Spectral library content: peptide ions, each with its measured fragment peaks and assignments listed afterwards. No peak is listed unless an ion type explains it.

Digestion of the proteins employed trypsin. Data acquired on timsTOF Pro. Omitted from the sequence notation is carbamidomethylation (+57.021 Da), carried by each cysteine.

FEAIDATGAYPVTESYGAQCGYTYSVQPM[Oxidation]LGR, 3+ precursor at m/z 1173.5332
589.311 -> I=100 y5, 2480.122 -> I=65 y22, 1039.470 -> I=59 b10, 717.369 -> I=46 y6, 876.406 -> I=23 b9
903.469 -> I=21 y8, 2643.182 -> I=18 y23, 2283.989 -> I=17 y20, 3518.584 -> I=14 precursor, 1167.590 -> I=14 y10
2598.120 -> I=13 b24-H2O, 1066.536 -> I=13 y9, 1675.760 -> I=11 y14, 2784.211 -> I=10 b26-H2O, 748.349 -> I=10 b7
1547.708 -> I=10 y13, 2053.892 -> I=9 y18, 647.299 -> I=9 b6, 2771.255 -> I=7 y25, 2352.016 -> I=7 b22
2872.301 -> I=6 y26, 1530.686 -> I=6 y13-NH3, 1235.596 -> I=6 b12, 816.440 -> I=5 y7, 858.397 -> I=5 b9-H2O
1966.871 -> I=5 y17, 1387.672 -> I=5 y12, 1843.851 -> I=5 b18, 1803.819 -> I=5 y16, 2453.064 -> I=4 b23
1021.461 -> I=4 b10-H2O, 2182.957 -> I=3 y19, 525.315 -> I=3 y5-CH4SO, 2943.352 -> I=3 y27, 1313.584 -> I=3 y23-NH3^2
873.896 -> I=2 y15^2, 1149.573 -> I=2 y10-H2O, 461.235 -> I=2 b4, 787.363 -> I=2 b8-H2O
Probability: 99%

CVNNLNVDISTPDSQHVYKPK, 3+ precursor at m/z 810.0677
2169.088 -> I=100 y19, 2428.195 -> I=91 precursor, 1827.922 -> I=85 y16, 1614.808 -> I=59 y14, 1198.621 -> I=52 y10
914.466 -> I=43 y16^2, 1941.000 -> I=40 y17, 601.274 -> I=35 b5, 1713.880 -> I=33 y15, 2055.039 -> I=30 y18
584.241 -> I=24 b5-NH3, 857.451 -> I=20 y15^2, 693.856 -> I=16 y12^2, 535.324 -> I=16 y4, 650.333 -> I=15 y11^2
1076.535 -> I=15 y19-NH3^2, 260.103 -> I=13 b2, 1386.704 -> I=12 y12, 442.227 -> I=11 int(LNVD)
Probability: 99%

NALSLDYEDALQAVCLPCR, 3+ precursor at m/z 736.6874
705.314 -> I=100 y5, 875.419 -> I=55 y7, 804.385 -> I=43 y6, 432.199 -> I=36 y3, 545.284 -> I=29 y4
1003.479 -> I=27 y8, 1093.474 -> I=17 b10 isotope, 906.408 -> I=17 b8, 986.446 -> I=16 y8-NH3, 1092.478 -> I=13 b10
1021.449 -> I=11 b9, 614.314 -> I=11 b6, 1075.475 -> I=10 b10-H2O isotope, 368.193 -> I=8 b4-H2O, 1074.469 -> I=8 b10-H2O
299.169 -> I=7 b3, 408.137 -> I=6 int(DYE), 946.430 -> I=5 y16-H2O^2, 415.174 -> I=5 y3-NH3, 499.286 -> I=4 b5
688.289 -> I=4 y5-NH3
Probability: 99%

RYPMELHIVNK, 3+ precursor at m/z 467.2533
677.310 -> I=100 b5, 790.392 -> I=67 b6, 649.312 -> I=64 a5, 762.394 -> I=47 a6, 548.263 -> I=16 b4
360.221 -> I=12 y3, 520.269 -> I=10 a4, 320.173 -> I=8 b2, 358.140 -> I=8 int(PME), 610.367 -> I=8 y5
540.795 -> I=7 y9^2, 456.283 -> I=6 y4-NH3, 772.373 -> I=5 b6-H2O
Probability: 98%